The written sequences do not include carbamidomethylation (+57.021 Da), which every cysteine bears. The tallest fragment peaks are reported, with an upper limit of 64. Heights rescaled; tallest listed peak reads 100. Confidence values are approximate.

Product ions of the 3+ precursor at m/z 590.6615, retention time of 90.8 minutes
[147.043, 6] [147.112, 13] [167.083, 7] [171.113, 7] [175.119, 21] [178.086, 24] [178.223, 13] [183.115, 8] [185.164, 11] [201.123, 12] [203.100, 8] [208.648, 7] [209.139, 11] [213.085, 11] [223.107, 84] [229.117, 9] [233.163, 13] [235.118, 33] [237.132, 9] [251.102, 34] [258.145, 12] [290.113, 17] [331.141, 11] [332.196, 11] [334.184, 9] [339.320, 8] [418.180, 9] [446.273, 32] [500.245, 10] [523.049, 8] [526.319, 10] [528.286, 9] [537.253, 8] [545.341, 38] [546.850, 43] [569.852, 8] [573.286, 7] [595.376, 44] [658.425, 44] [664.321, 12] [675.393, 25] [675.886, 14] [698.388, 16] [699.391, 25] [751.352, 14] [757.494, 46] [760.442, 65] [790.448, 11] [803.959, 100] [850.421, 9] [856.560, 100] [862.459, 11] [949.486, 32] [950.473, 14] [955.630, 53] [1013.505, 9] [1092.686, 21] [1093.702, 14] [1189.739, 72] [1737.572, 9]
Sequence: YSGLCPHVVVLVATVR
Estimated confidence: firm, 99%
PTMs: only the fixed ones | Chemical formula: C80H132N22O21S | Matched intensity: 70% | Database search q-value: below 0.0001 | Species: Homo sapiens | Observed mass: 1768.963 Da
Labelled peaks:
- y(8), 856.560
- y(15)(2+), 803.959
- a(2), 223.107
- y(11), 1189.739
- y(14)(2+), 760.442
- y(9), 955.630
- y(7), 757.494
- y(11)(2+), 595.376
- y(6), 658.425
- y(10)(2+), 546.850
- y(5), 545.341
- b(2), 251.102
- internal PH, 235.118
- y(4), 446.273
- y(12)(2+), 675.393
- y(1), 175.119
- y(10), 1092.686
- b(3)-H2O, 290.113
- internal SGL, 258.145
- internal TV, 201.123
- internal HV-CO, 209.139
- internal GLC, 331.141
- internal HV, 237.132
- internal TV-H2O, 183.115
- internal GL, 171.113

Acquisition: This one is from Homo sapiens. The sample: material: retinal pigment epithelium, organelle-enriched fraction; clinical group: no AMD (Minnesota Grading System stage 1). Protein digestion was performed with trypsin. For these measurements the instrument was Orbitrap Fusion Lumos.